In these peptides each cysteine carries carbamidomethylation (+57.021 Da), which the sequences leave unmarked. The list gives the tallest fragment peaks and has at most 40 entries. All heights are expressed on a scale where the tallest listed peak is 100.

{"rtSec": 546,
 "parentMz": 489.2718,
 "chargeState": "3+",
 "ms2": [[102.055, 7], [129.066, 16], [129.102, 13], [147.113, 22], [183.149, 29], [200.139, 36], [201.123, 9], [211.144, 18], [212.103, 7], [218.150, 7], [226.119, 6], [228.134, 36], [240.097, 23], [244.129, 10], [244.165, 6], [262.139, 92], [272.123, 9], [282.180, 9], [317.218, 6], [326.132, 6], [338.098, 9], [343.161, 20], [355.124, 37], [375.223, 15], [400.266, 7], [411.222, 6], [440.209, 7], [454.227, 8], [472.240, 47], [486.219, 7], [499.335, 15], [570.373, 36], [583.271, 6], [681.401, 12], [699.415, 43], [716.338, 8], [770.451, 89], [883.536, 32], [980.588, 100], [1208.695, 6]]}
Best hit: EQDLPLAEAVRPK
How sure: 99%
Elemental formula: C64H108N18O21 | Calculated monoisotopic mass: 1464.7936 Da | Precursor mass error: -0.0 ppm | Share of listed intensity explained: 62% | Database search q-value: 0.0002 | Order not shown by the fragments: E1-Q2, D3-L4
Peak annotations:
102.055: a1
129.102: y1-H2O
147.113: y1
183.149: int LP-CO
211.144: int LP
240.097: b2-H2O
244.165: y2
272.123: int AEA
282.180: int PLA
355.124: b3-H2O
400.266: y3
411.222: int PLAE
454.227: int QDLP
486.219: b4
499.335: y4
570.373: y5
583.271: b5
681.401: y6-H2O
699.415: y6
770.451: y7
883.536: y8
980.588: y9
1208.695: y11

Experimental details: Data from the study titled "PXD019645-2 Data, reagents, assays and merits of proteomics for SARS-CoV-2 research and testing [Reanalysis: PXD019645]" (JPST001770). Proteins were subjected to digestion with trypsin. Spectrometer: Orbitrap Fusion Lumos.